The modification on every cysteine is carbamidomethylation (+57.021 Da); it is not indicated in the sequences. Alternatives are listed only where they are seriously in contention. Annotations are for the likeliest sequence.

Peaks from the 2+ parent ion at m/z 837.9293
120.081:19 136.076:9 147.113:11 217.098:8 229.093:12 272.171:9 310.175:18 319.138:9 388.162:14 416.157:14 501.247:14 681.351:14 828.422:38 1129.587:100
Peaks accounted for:
* 147.113 = y1 +K
* 310.175 = y2 +Y
* 681.351 = y6
* 828.422 = y7 +F
* 1129.587 = y10 +STL
* 319.138 = b3 +FGN
* 416.157 = b4-NH3
* 229.093 = internal-NN
* 120.081 = imm(F)
* 136.076 = imm(Y)
Peptide call: FGNNLSTLFNSGIYK
Confidence: 90%
Mods: none; Monoisotopic mass: 1673.8413 Da; Explained intensity: 84%; Bond coverage: 6 of 14; Protein match: Uncharacterized protein (THAPSDRAFT_4819, B8C0D8); Precursor neutral mass: 1673.844 Da

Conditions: The sample: organism: Thalassiosira pseudonana; strain: CCMP1335; material: whole cells; treatment: zinc added (no cobalt); time: log phase; medium: EDTA-buffered trace metal seawater medium. Protease: trypsin. Instrument | Q Exactive.